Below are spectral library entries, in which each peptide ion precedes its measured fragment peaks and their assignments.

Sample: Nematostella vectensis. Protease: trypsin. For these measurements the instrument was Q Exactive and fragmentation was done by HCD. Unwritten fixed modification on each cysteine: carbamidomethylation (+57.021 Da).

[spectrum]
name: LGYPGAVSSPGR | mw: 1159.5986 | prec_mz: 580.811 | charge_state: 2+
| m/z (Th) | relative abundance | assignment |
| ---: | ---: | ---: |
| 84.05 | 27 |  |
| 84.08 | 52 |  |
| 84.15 | 28 |  |
| 86.10 | 250 | L/I immonium |
| 95.04 | 23 |  |
| 97.72 | 118 |  |
| 102.06 | 29 |  |
| 106.75 | 24 |  |
| 110.07 | 41 |  |
| 113.07 | 28 |  |
| 127.09 | 40 | internal PG-CO |
| 129.10 | 123 |  |
| 136.08 | 999 | Y immonium |
| 155.08 | 136 | internal PG |
| 158.06 | 51 |  |
| 159.08 | 41 |  |
| 169.13 | 30 |  |
| 171.11 | 49 | b2 |
| 175.12 | 246 | y1 |
| 184.07 | 47 |  |
| 209.10 | 35 |  |
| 217.09 | 121 |  |
| 221.33 | 29 |  |
| 226.12 | 218 | internal PGA |
| 227.08 | 138 |  |
| 228.13 | 24 | internal GAV |
| 245.09 | 61 |  |
| 248.16 | 40 |  |
| 257.13 | 36 |  |
| 284.10 | 264 |  |
| 290.15 | 52 |  |
| 297.19 | 60 |  |
| 302.11 | 118 |  |
| 325.19 | 104 | internal PGAV |
| 329.20 | 46 | y3 |
| 342.14 | 32 |  |
| 356.20 | 28 |  |
| 357.15 | 48 |  |
| 360.15 | 41 |  |
| 379.20 | 116 |  |
| 385.15 | 60 |  |
| 414.22 | 606 | y9^2 |
| 446.24 | 238 |  |
| 449.23 | 105 |  |
| 475.73 | 27 |  |
| 495.76 | 51 | y10^2 |
| 503.26 | 320 | y5 |
| 549.76 | 44 |  |
| 561.26 | 191 |  |
| 602.33 | 133 | y6 |
| 673.36 | 133 | y7 |
| 730.39 | 292 | y8 |
| 757.38 | 824 |  |
| 775.25 | 26 |  |
| 827.44 | 550 | y9 |
| 858.44 | 33 |  |
| 876.61 | 38 |  |
| 915.45 | 47 |  |
| 955.49 | 30 |  |
ID confidence: 0.99

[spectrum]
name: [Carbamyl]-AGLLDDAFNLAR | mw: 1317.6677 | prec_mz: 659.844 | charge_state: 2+
| m/z (Th) | relative abundance | assignment |
| ---: | ---: | ---: |
| 97.72 | 377 |  |
| 101.07 | 42 |  |
| 102.06 | 89 |  |
| 104.05 | 66 |  |
| 115.05 | 176 | b1 |
| 120.08 | 822 | F immonium |
| 127.05 | 41 |  |
| 129.10 | 154 |  |
| 130.07 | 44 |  |
| 132.08 | 46 |  |
| 136.08 | 94 |  |
| 143.12 | 72 | internal GL-CO |
| 147.11 | 69 |  |
| 157.10 | 70 |  |
| 157.13 | 43 | internal LA-CO |
| 159.09 | 82 |  |
| 166.09 | 151 |  |
| 169.13 | 59 |  |
| 171.11 | 58 | internal GL |
| 172.07 | 430 | b2 |
| 173.13 | 47 |  |
| 175.12 | 214 | y1 |
| 182.74 | 41 |  |
| 184.07 | 81 |  |
| 185.13 | 45 | internal LA |
| 185.16 | 43 |  |
| 187.11 | 52 |  |
| 197.13 | 63 |  |
| 199.18 | 91 | internal LL-CO |
| 201.12 | 215 | internal LD-CO |
| 202.06 | 53 |  |
| 209.13 | 69 |  |
| 215.14 | 237 |  |
| 218.06 | 65 |  |
| 219.15 | 56 |  |
| 227.18 | 61 | internal LL |
| 228.14 | 72 | internal NL |
| 229.12 | 142 | internal LD |
| 240.13 | 42 |  |
| 242.15 | 101 |  |
| 243.13 | 74 |  |
| 246.16 | 164 | y2 |
| 257.16 | 516 | a3 |
| 274.12 | 49 |  |
| 285.16 | 999 | b3 |
| 312.16 | 44 |  |
| 317.94 | 227 |  |
| 413.20 | 46 |  |
| 416.20 | 43 |  |
| 431.09 | 50 |  |
| 456.25 | 43 |  |
| 473.28 | 77 | y4 |
| 578.28 | 95 |  |
| 579.30 | 64 |  |
| 609.33 | 65 |  |
| 620.35 | 269 | y5 |
| 691.40 | 278 | y6 |
| 722.41 | 49 |  |
| 806.42 | 328 | y7 |
| 808.43 | 58 |  |
| 870.99 | 55 |  |
| 921.44 | 925 | y8 |
| 1034.53 | 678 | y9 |
| 1036.51 | 55 |  |
ID confidence: 0.85

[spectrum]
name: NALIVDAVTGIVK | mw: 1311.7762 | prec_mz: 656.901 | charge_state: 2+
| m/z (Th) | relative abundance | assignment |
| ---: | ---: | ---: |
| 102.06 | 94 |  |
| 104.05 | 844 |  |
| 110.07 | 92 |  |
| 120.08 | 754 |  |
| 129.10 | 163 | y1-H2O |
| 136.08 | 105 |  |
| 141.07 | 102 |  |
| 156.08 | 128 |  |
| 158.09 | 339 | a2 |
| 166.09 | 117 |  |
| 171.11 | 138 |  |
| 175.12 | 81 |  |
| 185.13 | 94 |  |
| 186.09 | 487 | b2 |
| 189.07 | 192 |  |
| 197.13 | 129 |  |
| 199.18 | 171 |  |
| 215.14 | 289 |  |
| 223.11 | 154 |  |
| 225.13 | 94 |  |
| 227.18 | 118 |  |
| 235.12 | 136 |  |
| 240.13 | 104 |  |
| 253.13 | 476 |  |
| 257.13 | 161 |  |
| 271.18 | 203 | a3 |
| 279.13 | 98 |  |
| 280.11 | 233 |  |
| 282.15 | 90 | b3-NH3 |
| 290.15 | 150 |  |
| 299.17 | 999 | b3 |
| 302.15 | 672 |  |
| 304.15 | 104 |  |
| 308.11 | 409 |  |
| 321.11 | 81 |  |
| 327.20 | 87 |  |
| 340.15 | 91 |  |
| 354.15 | 266 |  |
| 355.15 | 282 |  |
| 357.20 | 163 |  |
| 358.20 | 191 |  |
| 359.17 | 90 |  |
| 406.20 | 98 |  |
| 412.25 | 116 |  |
| 412.29 | 91 |  |
| 415.22 | 137 |  |
| 416.29 | 110 | y4 |
| 421.19 | 317 |  |
| 440.29 | 149 |  |
| 463.22 | 136 |  |
| 491.22 | 115 |  |
| 517.34 | 112 | y5 |
| 525.26 | 110 |  |
| 674.39 | 218 |  |
| 675.39 | 244 |  |
| 687.44 | 131 | y7 |
| 802.47 | 305 | y8 |
| 806.43 | 132 |  |
| 901.54 | 725 | y9 |
| 954.50 | 80 |  |
| 1014.62 | 473 | y10 |
| 1068.52 | 96 |  |
| 1069.52 | 126 |  |
| 1127.71 | 139 | y11 |
ID confidence: 0.99

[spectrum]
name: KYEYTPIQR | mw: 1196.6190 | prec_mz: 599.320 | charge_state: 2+
| m/z (Th) | relative abundance | assignment |
| ---: | ---: | ---: |
| 84.05 | 54 | E-H2O immonium |
| 84.08 | 857 | K-NH3 immonium |
| 84.09 | 20 |  |
| 86.10 | 313 | L/I immonium |
| 97.72 | 42 |  |
| 101.07 | 52 | Q immonium |
| 101.11 | 92 | a1 |
| 102.06 | 31 | E immonium |
| 104.05 | 30 |  |
| 110.07 | 210 |  |
| 120.08 | 79 |  |
| 126.06 | 43 |  |
| 129.10 | 999 |  |
| 130.09 | 50 |  |
| 131.12 | 42 |  |
| 133.04 | 46 |  |
| 136.08 | 283 | Y immonium |
| 147.11 | 71 |  |
| 171.11 | 54 |  |
| 173.13 | 62 |  |
| 175.12 | 171 | y1 |
| 185.17 | 59 |  |
| 195.11 | 27 |  |
| 199.11 | 41 |  |
| 201.12 | 64 |  |
| 210.03 | 295 |  |
| 213.12 | 47 |  |
| 213.16 | 63 |  |
| 218.15 | 18 |  |
| 221.09 | 46 |  |
| 226.12 | 38 |  |
| 229.12 | 114 |  |
| 242.15 | 34 |  |
| 244.13 | 34 |  |
| 244.17 | 58 |  |
| 247.15 | 97 |  |
| 249.16 | 49 |  |
| 265.12 | 34 |  |
| 274.16 | 37 | b2-H2O |
| 275.14 | 38 | b2-NH3 |
| 285.14 | 64 |  |
| 292.17 | 93 | b2 |
| 293.11 | 42 |  |
| 403.20 | 36 | b3-H2O |
| 404.19 | 20 | b3-NH3 |
| 421.21 | 53 | b3 |
| 428.22 | 36 |  |
| 433.74 | 18 |  |
| 444.71 | 44 |  |
| 496.24 | 29 |  |
| 498.28 | 19 |  |
| 513.32 | 207 | y4 |
| 589.80 | 42 |  |
| 590.81 | 80 | precursor-NH3^2 |
| 614.37 | 140 | y5 |
| 758.37 | 19 |  |
| 777.43 | 246 | y6 |
| 888.42 | 91 |  |
| 906.47 | 399 | y7 |
| 956.42 | 32 |  |
| 989.45 | 20 |  |
| 999.51 | 28 |  |
| 1069.53 | 354 | y8 |
| 1079.51 | 19 |  |
ID confidence: 0.99

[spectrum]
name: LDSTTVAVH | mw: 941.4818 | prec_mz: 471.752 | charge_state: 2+
| m/z (Th) | relative abundance | assignment |
| ---: | ---: | ---: |
| 70.07 | 184 |  |
| 72.08 | 76 | V immonium |
| 84.05 | 46 |  |
| 84.08 | 70 |  |
| 86.10 | 999 | L/I immonium |
| 86.10 | 18 |  |
| 87.06 | 31 |  |
| 97.73 | 15 |  |
| 101.07 | 14 |  |
| 102.06 | 31 |  |
| 110.07 | 126 | H immonium |
| 120.08 | 98 |  |
| 129.10 | 105 |  |
| 130.09 | 18 |  |
| 131.08 | 169 |  |
| 136.08 | 81 |  |
| 143.08 | 30 |  |
| 144.08 | 29 |  |
| 147.11 | 37 |  |
| 156.08 | 428 | y1 |
| 156.09 | 14 |  |
| 157.13 | 65 |  |
| 159.08 | 70 |  |
| 161.09 | 14 | internal ST-CO |
| 174.06 | 44 |  |
| 175.12 | 35 |  |
| 183.11 | 169 |  |
| 189.09 | 16 | internal ST |
| 201.12 | 301 | a2 |
| 217.13 | 38 |  |
| 229.12 | 293 | b2 |
| 233.13 | 41 |  |
| 249.10 | 12 |  |
| 255.15 | 131 | y2 |
| 272.13 | 15 |  |
| 272.16 | 32 | internal TVA |
| 289.16 | 13 |  |
| 298.14 | 17 | b3-H2O |
| 316.15 | 14 | b3 |
| 326.18 | 118 | y3 |
| 339.68 | 71 |  |
| 353.18 | 33 |  |
| 371.19 | 31 |  |
| 389.20 | 16 | internal STTV |
| 397.71 | 61 |  |
| 424.22 | 34 |  |
| 425.25 | 71 | y4 |
| 442.23 | 17 |  |
| 452.23 | 64 |  |
| 460.24 | 40 |  |
| 523.29 | 14 |  |
| 526.30 | 126 | y5 |
| 534.29 | 48 |  |
| 541.30 | 13 |  |
| 557.25 | 31 |  |
| 567.26 | 70 |  |
| 575.27 | 16 |  |
| 627.35 | 39 | y6 |
| 678.36 | 15 |  |
| 697.35 | 54 |  |
| 714.38 | 143 | y7 |
| 785.32 | 63 |  |
| 811.39 | 15 | y8-H2O |
| 829.41 | 70 | y8 |
ID confidence: 0.99